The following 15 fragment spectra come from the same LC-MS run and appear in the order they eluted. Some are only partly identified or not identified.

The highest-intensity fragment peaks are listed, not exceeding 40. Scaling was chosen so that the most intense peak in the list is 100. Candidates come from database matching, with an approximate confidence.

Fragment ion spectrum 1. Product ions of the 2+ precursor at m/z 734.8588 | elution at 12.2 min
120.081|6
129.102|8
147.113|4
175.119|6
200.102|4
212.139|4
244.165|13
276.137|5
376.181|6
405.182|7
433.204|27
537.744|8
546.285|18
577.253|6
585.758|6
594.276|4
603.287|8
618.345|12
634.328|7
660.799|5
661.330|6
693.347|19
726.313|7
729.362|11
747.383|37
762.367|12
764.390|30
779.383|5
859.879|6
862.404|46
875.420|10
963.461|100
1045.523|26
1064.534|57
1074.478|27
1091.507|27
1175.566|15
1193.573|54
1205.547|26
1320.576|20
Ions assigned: 120.08 = immonium F | 129.10 = y1-18 | 147.11 = y1 | 212.14 = b2-64 | 276.14 = b2 | 376.18 = y3 | 405.18 = b3 | 433.20 = y4 | 546.29 = y5 | 661.33 = y12^2 | 693.35 = y6 | 764.39 = y7 | 875.42 = y8-17 | 1064.53 = y10 | 1175.57 = y11-18 | 1193.57 = y11
Matches:
1. M(+15.99)KETAQAFIGNDK (prob. 0.99)

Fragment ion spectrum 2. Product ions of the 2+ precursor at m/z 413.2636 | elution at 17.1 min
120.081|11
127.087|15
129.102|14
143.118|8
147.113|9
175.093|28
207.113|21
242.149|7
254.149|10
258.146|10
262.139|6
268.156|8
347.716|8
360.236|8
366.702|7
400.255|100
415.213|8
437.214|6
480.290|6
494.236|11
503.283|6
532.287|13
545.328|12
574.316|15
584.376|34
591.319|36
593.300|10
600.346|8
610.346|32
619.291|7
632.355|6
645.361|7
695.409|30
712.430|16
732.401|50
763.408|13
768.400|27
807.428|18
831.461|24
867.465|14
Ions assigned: 129.10 = y1-18 | 147.11 = y1 | 242.15 = b2 | 254.15 = PGV internal | 400.26 = y4 | 584.38 = y6 | 695.41 = y7-17 | 712.43 = y7
Matches:
1. LQAIPGVK (prob. 0.98)

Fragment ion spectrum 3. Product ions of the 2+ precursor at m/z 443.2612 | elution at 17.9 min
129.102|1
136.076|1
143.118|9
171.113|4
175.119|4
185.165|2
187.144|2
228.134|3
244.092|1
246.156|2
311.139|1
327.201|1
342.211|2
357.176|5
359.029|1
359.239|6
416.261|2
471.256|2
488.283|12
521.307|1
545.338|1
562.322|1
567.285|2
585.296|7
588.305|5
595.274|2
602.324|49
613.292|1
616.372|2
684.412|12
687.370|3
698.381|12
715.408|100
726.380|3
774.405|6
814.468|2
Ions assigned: 143.12 = a2 | 171.11 = b2 | 175.12 = y1 | 228.13 = LN internal | 244.09 = NE internal | 246.16 = y2 | 327.20 = VLN internal | 342.21 = y3-17 | 357.18 = LNE internal | 359.24 = y3 | 471.26 = y4-17 | 488.28 = y4 | 585.30 = y5-17 | 602.32 = y5 | 698.38 = y6-17 | 715.41 = y6
Matches:
1. AVLNELAR (prob. 0.99)

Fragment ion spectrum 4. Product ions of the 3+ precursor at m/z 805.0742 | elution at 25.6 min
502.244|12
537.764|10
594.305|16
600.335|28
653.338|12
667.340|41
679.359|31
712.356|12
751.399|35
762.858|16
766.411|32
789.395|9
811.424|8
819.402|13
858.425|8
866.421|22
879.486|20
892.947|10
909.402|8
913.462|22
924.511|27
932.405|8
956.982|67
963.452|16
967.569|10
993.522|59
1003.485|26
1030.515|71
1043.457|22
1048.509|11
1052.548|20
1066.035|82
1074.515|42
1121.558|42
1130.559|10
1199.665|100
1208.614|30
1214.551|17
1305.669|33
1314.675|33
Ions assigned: 600.34 = y10^2 | 712.36 = PVRTEE internal | 913.46 = y15^2 | 956.98 = y16^2 | 963.45 = b17^2 | 1030.52 = y17^2 | 1066.04 = y18^2 | 1121.56 = y19-17^2 | 1199.67 = y10 | 1214.55 = b11 | 1314.68 = y11
Matches:
1. GPQAFSGYYKDPVRTEEVLEK (prob. 0.90)

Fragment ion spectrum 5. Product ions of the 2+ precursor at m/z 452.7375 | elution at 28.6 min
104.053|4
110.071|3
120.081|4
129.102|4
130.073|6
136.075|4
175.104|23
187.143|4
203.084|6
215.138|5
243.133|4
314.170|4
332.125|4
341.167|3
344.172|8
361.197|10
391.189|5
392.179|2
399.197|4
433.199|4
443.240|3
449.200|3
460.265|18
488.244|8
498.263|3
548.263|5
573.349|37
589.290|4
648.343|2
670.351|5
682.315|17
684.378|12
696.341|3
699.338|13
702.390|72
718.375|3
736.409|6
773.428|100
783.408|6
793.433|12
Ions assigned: 104.05 = immonium M | 203.08 = b2 | 215.14 = EL-28 internal | 243.13 = EL internal | 314.17 = AEL internal | 332.13 = b3 | 344.17 = y2-17 | 361.20 = y2 | 443.24 = y3-17 | 460.27 = y3 | 573.35 = y4 | 684.38 = y5-18 | 702.39 = y5 | 773.43 = y6
Matches:
1. MAELVWR (prob. 0.99)

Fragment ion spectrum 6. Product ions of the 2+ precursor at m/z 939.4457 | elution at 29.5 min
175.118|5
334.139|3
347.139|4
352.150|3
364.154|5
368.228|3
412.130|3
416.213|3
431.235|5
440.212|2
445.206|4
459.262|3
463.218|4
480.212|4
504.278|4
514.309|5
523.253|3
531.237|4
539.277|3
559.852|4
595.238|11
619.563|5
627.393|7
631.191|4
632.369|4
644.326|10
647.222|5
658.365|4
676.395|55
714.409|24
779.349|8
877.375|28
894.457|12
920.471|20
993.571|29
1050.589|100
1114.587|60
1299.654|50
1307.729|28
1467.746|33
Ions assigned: 175.12 = y1 | 347.14 = b3 | 504.28 = y4 | 647.22 = b6-18 | 714.41 = y6 | 993.57 = y9-64 | 1050.59 = y10-64 | 1114.59 = y10 | 1307.73 = y13-64 | 1467.75 = y14-64
Matches:
1. M(+15.99)AQC(+57.02)GTVGPVM(+15.99)PLSELR (prob. 0.90)

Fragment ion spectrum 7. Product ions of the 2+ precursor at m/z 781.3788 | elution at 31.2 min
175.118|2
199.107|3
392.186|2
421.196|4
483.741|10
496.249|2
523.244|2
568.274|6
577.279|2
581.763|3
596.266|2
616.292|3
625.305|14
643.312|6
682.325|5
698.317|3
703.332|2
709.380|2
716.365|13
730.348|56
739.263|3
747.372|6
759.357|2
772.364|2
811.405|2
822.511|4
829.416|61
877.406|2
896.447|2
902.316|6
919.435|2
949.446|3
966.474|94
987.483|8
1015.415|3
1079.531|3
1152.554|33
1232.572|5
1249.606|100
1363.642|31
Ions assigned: 175.12 = y1 | 199.11 = b2 | 392.19 = b4-18 | 421.20 = PWH internal | 483.74 = y8^2 | 496.25 = y4 | 625.31 = y10^2 | 643.31 = y5 | 682.33 = y11^2 | 730.35 = y6 | 772.36 = precursor-18^2 | 811.41 = y7-18 | 829.42 = y7 | 919.44 = b8 | 949.45 = y8-17 | 966.47 = y8 | 1152.55 = y9 | 1232.57 = y10-17 | 1249.61 = y10 | 1363.64 = y11
Matches:
1. TPNPWHVSFSYAR (prob. 0.99)

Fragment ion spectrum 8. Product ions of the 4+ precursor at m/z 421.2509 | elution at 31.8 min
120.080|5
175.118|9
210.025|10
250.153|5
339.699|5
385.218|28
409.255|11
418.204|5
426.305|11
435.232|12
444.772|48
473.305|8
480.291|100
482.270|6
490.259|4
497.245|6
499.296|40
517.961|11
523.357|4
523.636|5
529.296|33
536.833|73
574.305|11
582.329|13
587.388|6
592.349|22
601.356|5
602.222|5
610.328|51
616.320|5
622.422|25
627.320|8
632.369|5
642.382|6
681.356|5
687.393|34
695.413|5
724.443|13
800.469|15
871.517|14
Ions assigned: 175.12 = y1 | 385.22 = b3 | 409.26 = y6^2 | 418.20 = y3-17 | 435.23 = y3 | 444.77 = y7^2 | 480.29 = y8^2 | 482.27 = b4 | 497.25 = RDPQ internal | 523.64 = y13^3 | 536.83 = y9^2 | 574.31 = y4-17 | 582.33 = a5 | 592.35 = y10-17^2 | 610.33 = b5 | 687.39 = y5-17 | 800.47 = y6-17 | 871.52 = y7-17
Matches:
1. IRDPQLAALLRPYR (prob. 0.99)

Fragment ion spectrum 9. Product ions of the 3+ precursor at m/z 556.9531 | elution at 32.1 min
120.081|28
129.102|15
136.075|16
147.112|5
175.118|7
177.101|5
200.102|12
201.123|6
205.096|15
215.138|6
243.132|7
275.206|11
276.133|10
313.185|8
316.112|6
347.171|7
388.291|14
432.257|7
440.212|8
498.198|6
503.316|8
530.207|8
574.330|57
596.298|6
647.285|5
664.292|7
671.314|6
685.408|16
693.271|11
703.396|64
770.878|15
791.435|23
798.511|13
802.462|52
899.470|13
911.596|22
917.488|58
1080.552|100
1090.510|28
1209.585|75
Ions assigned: 120.08 = immonium F | 129.10 = y1-18 | 136.08 = immonium Y | 147.11 = y1 | 177.10 = a2 | 200.10 = GAA internal | 205.10 = b2 | 215.14 = LE-28 internal | 243.13 = LE internal | 275.21 = y2 | 276.13 = b3 | 313.19 = GAAL internal | 316.11 = EAD internal | 347.17 = b4 | 388.29 = y3 | 503.32 = y4 | 596.30 = y10-18^2 | 703.40 = y6 | 802.46 = y7 | 899.47 = y8-18 | 917.49 = y8 | 1080.55 = y9 | 1209.59 = y10
Matches:
1. FGAALEYDVEADIKK (prob. 0.99)

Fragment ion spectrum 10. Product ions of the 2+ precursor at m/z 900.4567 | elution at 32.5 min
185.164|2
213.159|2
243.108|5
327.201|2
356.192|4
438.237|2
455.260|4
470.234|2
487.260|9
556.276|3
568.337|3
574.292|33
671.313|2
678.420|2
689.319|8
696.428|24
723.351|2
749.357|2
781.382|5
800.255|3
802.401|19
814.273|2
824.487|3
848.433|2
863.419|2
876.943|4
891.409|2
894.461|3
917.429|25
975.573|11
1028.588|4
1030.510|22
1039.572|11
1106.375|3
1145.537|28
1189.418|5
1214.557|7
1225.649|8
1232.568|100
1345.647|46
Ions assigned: 185.16 = a2 | 213.16 = b2 | 243.11 = NQ internal | 327.20 = b3 | 356.19 = INQ internal | 438.24 = b4-17 | 455.26 = b4 | 470.23 = y5-17 | 487.26 = y5 | 556.28 = y6-18 | 568.34 = b5 | 574.29 = y6 | 671.31 = y7-18 | 689.32 = y7 | 802.40 = y8 | 917.43 = y9 | 1030.51 = y10 | 1145.54 = y11 | 1214.56 = y12-18 | 1232.57 = y12 | 1345.65 = y13
Matches:
1. VINQLSDLDLDSPGASR (prob. 0.99)

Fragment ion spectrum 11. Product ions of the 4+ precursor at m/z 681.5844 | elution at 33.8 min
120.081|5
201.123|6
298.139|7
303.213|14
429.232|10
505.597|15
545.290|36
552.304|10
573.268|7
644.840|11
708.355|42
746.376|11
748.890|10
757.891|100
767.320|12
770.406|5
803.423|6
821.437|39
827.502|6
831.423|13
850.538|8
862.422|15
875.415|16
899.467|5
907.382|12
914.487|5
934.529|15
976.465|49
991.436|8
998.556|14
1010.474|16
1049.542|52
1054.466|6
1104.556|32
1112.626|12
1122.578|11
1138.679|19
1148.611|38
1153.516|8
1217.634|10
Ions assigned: 120.08 = immonium F | 201.12 = SL internal | 298.14 = PEA internal | 303.21 = y2 | 505.60 = y13^3 | 573.27 = b6-18 | 644.84 = y11^2 | 746.38 = y6 | 748.89 = y13-18^2 | 757.89 = y13^2 | 831.42 = y14^2 | 875.42 = y7 | 976.47 = y8 | 991.44 = b10 | 1010.47 = y18^2 | 1104.56 = y9 | 1217.63 = y10
Matches:
1. M(+15.99)AALTSLGDDAFPEALKTEQEADKR (prob. 0.90)
Probable co-eluting peptide: ITVDIIYPATEK [z=2] - 429.23 = b4 | 545.29 = y5 | 708.36 = y6 | 821.44 = y7 | 1049.54 = y9 | 1148.61 = y10

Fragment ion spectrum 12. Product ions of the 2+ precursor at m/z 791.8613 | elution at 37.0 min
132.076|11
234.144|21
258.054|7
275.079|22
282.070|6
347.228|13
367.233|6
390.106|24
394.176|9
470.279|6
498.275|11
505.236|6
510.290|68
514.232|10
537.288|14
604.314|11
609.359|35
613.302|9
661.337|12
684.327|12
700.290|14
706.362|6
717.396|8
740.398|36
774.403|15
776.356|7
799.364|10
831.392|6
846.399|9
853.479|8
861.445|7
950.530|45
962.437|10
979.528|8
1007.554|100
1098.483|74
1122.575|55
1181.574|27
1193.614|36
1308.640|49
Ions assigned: 234.14 = y2 | 258.05 = b2-17 | 275.08 = b2 | 347.23 = y3 | 390.11 = b3 | 394.18 = MVY internal | 510.29 = y4 | 604.31 = PLMVY internal | 609.36 = y5 | 717.40 = PLMVYI internal | 740.40 = y6 | 853.48 = y7 | 950.53 = y8 | 1007.55 = y9 | 1122.58 = y10 | 1193.61 = y11 | 1308.64 = y12
Matches:
1. NC(+57.02)DADGPLMVYISK (prob. 0.99)

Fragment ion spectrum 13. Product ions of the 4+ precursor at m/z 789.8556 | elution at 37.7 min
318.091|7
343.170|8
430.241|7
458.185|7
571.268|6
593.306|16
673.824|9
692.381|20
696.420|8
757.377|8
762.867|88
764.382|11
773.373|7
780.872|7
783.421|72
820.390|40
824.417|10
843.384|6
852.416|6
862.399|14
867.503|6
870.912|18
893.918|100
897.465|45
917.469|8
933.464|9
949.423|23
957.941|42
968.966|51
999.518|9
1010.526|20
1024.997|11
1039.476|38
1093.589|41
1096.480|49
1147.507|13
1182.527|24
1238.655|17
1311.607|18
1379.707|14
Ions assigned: 318.09 = b3 | 430.24 = y4 | 593.31 = y5 | 692.38 = y6 | 762.87 = y13^2 | 820.39 = y14^2 | 893.92 = y15^2 | 949.42 = y16-17^2 | 957.94 = y16^2 | 1039.48 = y17^2 | 1182.53 = y20^2 | 1311.61 = y11
Matches:
1. DSDVTFQATNYQFDGRPC(+57.02)SFQVYSPAR (prob. 0.90)

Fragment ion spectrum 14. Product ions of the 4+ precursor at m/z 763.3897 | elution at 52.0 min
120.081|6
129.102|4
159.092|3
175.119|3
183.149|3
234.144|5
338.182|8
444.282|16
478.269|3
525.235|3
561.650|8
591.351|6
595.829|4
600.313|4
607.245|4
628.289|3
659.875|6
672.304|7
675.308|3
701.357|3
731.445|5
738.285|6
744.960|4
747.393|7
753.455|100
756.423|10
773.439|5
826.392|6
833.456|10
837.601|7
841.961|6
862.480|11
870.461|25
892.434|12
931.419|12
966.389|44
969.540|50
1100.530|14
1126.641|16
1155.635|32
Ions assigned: 120.08 = immonium F | 129.10 = y1-18 | 234.14 = y2 | 444.28 = y4 | 561.65 = y14^3 | 591.35 = y5 | 595.83 = y10^2 | 607.25 = b5 | 659.88 = y11^2 | 738.29 = b6 | 747.39 = precursor-64^4 | 773.44 = y13^2 | 833.46 = y14-17^2 | 841.96 = y14^2 | 966.39 = b8 | 969.54 = y17^2 | 1100.53 = b19-18^2
Matches:
1. KDM(+15.99)TDMLDFAALHNIKPM(+15.99)IELFPLSK (prob. 0.75)
2. KDMTDM(+15.99)LDFAALHNIKPM(+15.99)IELFPLSK (prob. 0.15)
Positional isomers that this scan does not fully resolve.

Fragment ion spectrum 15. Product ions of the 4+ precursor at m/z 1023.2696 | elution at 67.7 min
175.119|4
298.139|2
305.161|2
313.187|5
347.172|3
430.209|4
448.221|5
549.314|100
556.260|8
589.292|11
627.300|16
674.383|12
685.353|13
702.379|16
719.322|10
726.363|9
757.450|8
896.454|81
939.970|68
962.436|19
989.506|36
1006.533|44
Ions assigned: 298.14 = PAE internal | 313.19 = IGAA internal | 347.17 = b3 | 430.21 = b4-18 | 448.22 = b4 | 556.26 = PESIE internal | 627.30 = PESIEA internal | 896.45 = y16^2 | 939.97 = y17^2 | 962.44 = b8 | 989.51 = y18^2
Matches:
1. AFQTFGFYPESIEAVIGAALVSPAEYSAEELKEVEAVK (prob. 0.60)
2. another sequence or form (prob. 0.40)

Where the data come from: In terms of species, the sample is from Polytomella sp. SAG 198.80. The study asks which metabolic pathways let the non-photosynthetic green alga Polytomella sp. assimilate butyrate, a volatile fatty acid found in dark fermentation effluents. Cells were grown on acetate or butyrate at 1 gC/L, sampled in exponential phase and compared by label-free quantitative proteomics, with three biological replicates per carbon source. The sample: strain: SAG 198.80; material: cells; medium: HBP medium with butyrate (1 gC/L); time: exponential growth phase. Proteins were digested with trypsin. Instrument: Q Exactive HF.